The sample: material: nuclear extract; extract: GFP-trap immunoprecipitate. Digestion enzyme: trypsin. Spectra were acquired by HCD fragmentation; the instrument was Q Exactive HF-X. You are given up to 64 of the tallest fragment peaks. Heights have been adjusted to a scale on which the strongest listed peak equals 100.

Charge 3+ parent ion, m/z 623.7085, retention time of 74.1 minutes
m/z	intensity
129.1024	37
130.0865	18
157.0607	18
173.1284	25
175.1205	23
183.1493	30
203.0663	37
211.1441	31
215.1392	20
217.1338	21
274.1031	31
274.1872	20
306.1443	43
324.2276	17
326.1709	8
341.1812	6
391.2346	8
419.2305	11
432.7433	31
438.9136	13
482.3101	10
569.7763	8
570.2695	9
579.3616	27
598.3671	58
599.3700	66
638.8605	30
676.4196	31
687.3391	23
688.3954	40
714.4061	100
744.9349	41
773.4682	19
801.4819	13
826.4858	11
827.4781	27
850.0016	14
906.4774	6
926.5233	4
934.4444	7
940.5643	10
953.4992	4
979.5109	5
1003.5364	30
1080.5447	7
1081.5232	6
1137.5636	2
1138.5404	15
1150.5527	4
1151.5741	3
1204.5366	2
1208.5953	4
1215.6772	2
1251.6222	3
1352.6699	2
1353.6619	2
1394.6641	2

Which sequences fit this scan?
GLPLLVALLDHPRAEVR
Assignment confidence: 99%

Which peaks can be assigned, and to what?
175.1205 is y1+ +R, 274.1872 is y2+ +V, 432.7433 is y7++, 979.5109 is y8+ +D, 638.8605 is y11++ +ALL, 688.3954 is y12++ +V, 744.9349 is y13++ +L, 801.4819 is y14++ +L, 850.0016 is y15++ +P
Looks chimeric with: DYRLQQLALGRLPPPPPPPLPR [z=4] - 482.3101 is y4+, 579.3616 is y5+, 676.4196 is y6+, 773.4682 is y7+